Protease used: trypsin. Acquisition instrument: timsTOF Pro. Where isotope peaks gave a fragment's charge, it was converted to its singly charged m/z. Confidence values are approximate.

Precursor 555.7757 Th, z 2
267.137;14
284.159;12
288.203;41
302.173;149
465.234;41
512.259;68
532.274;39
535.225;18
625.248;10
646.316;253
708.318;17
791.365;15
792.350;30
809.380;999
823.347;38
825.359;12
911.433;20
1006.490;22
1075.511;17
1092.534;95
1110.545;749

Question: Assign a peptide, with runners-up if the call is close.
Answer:
#1 SK[+86.0368]YNEDIR (prob. 90%)

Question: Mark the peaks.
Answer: {"284.159": "b2-H2O", "288.203": "y2", "302.173": "b2", "465.234": "b3", "512.259": "y7 2+", "532.274": "y4", "646.316": "y5", "708.318": "b5", "791.365": "y6-H2O", "792.350": "y6-NH3", "809.380": "y6", "823.347": "b6", "1006.490": "y7-NH3", "1110.545": "prec"}

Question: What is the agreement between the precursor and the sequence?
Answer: theoretical_mz=555.7749; error=+1.4 ppm.

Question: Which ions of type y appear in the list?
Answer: y2, y4, y5, y6 and y7.

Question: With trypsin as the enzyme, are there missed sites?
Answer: None were missed.